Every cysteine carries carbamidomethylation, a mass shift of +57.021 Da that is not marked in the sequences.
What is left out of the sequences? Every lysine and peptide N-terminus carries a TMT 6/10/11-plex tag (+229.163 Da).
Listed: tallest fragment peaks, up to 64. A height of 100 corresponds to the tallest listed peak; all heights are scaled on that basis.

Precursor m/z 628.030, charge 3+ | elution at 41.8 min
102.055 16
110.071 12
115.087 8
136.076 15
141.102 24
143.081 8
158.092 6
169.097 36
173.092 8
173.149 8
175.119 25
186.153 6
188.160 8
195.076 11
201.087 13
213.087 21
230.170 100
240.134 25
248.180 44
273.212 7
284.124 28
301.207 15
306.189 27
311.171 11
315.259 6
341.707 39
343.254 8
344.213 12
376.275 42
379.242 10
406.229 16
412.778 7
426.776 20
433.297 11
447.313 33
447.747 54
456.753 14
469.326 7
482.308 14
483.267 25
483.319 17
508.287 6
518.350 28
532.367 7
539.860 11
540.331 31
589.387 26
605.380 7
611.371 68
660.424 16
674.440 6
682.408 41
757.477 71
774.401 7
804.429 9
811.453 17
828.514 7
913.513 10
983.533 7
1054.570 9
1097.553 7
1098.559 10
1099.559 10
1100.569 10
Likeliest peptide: APAAAAETAAAPAAAAK (confident, 99%)
Chemical formula: C77[13C]8H142N20[15N]2O25 | Calculated monoisotopic mass: 1881.0726 Da | Explained intensity: 47% | Bonds covered: 13 of 16 | Neutral mass: 1881.068 Da
Labelled peaks: 102.055 Imm-E, 230.170 tag ion, 240.134 internal-PAA, 273.212 a(1), 301.207 b(1), 311.171 internal-PAAA, 376.275 y(1), 379.242 y(6)++, 447.313 y(2), 518.350 y(3), 540.331 b(4), 589.387 y(4), 611.371 b(5), 660.424 y(5), 682.408 b(6), 757.477 y(6), 811.453 b(7), 828.514 y(7), 983.533 b(9), 1054.570 b(10)

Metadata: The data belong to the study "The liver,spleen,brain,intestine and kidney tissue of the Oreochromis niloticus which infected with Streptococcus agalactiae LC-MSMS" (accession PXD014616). Biological source: Oreochromis niloticus niloticus. Conditions of this sample: fraction: 10. Protein digestion was performed with trypsin. Mass spectrometer Q Exactive, fragmentation HCD.